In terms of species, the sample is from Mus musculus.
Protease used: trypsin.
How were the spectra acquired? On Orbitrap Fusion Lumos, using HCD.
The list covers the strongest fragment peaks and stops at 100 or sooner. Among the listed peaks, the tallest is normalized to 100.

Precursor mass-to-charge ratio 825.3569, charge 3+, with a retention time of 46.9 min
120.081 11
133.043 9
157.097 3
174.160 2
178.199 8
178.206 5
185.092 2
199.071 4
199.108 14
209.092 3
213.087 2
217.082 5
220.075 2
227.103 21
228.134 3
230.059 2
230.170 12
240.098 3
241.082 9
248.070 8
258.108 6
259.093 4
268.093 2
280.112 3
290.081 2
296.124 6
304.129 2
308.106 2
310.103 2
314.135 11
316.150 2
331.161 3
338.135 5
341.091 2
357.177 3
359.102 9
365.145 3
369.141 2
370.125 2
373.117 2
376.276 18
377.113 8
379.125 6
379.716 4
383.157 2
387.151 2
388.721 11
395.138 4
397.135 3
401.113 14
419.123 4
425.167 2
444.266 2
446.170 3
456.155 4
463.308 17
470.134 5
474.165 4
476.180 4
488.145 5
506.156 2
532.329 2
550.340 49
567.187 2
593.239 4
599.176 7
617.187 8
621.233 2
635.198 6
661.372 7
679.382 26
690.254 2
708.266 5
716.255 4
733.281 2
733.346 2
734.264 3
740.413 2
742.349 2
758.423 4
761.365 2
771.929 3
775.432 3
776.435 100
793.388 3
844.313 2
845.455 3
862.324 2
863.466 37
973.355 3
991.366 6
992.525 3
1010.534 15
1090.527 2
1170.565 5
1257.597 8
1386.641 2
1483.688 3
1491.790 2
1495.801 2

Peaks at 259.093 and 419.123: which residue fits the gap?
Gap 160.030: cysteine (C) with carbamidomethylation, residue mass 160.031.

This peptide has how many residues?
Its length is 19 residues.

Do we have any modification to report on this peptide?
Yes, as follows: carbamidomethylation on C3, carbamidomethylation on C12 and a TMT 6/10/11-plex tag on K19.

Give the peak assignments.
376.276 y1 +K(tmt), 463.308 y2 +S, 550.340 y3 +S, 679.382 y4 +E, 776.435 y5 +P, 388.721 y5²⁺, 863.466 y6 +S, 1010.534 y7 +F, 1170.565 y8 +C(cam), 1257.597 y9 +S, 1386.641 y10 +E, 1483.688 y11 +P, 742.349 y11²⁺, 259.093 b2 +EE, 419.123 b3 +C(cam), 506.156 b4 +S, 635.198 b5 +E, 734.264 b6 +V, 862.324 b7 +Q, 991.366 b8 +E, 532.329 y3-H2O, 661.372 y4-H2O, 758.423 y5-H2O, 379.716 y5-H2O²⁺, 845.455 y6-H2O, 992.525 y7-H2O, 733.346 y11-H2O²⁺, 241.082 b2-H2O, 401.113 b3-H2O, 488.145 b4-H2O, 617.187 b5-H2O, 716.255 b6-H2O, 844.313 b7-H2O, 973.355 b8-H2O, 157.097 internal-SP-CO, 185.092 internal-SP, 199.071 internal-SE-H2O, 199.108 internal-EP-CO, 209.092 internal-EP-H2O, 217.082 internal-SE, 220.075 internal-C(cam)S-CO, 227.103 internal-EP, 228.134 internal-VQ, 230.059 internal-C(cam)S-H2O, 240.098 internal-QE-H2O, 248.070 internal-C(cam)S, 258.108 internal-QE, 280.112 internal-C(cam)F-CO, 290.081 internal-EC(cam), 296.124 internal-PES-H2O, 308.106 internal-C(cam)F, 314.135 internal-PES, 316.150 internal-SEV, 357.177 internal-EVQ, 359.102 internal-EC(cam)S-H2O, 377.113 internal-EC(cam)S, 395.138 internal-SC(cam)F, 474.165 internal-PESC(cam), 476.180 internal-C(cam)SEV, 621.233 internal-PESC(cam)F, 708.266 internal-PESC(cam)FS, 120.081 immonium F, 133.043 immonium C(cam), 230.170 whole tag

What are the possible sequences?
EEC(cam)SEVQEPESC(cam)FSPESSK(tmt)
P(correct): 0.99

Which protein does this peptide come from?
Afamin (Afm, O89020), residues 578 to 596.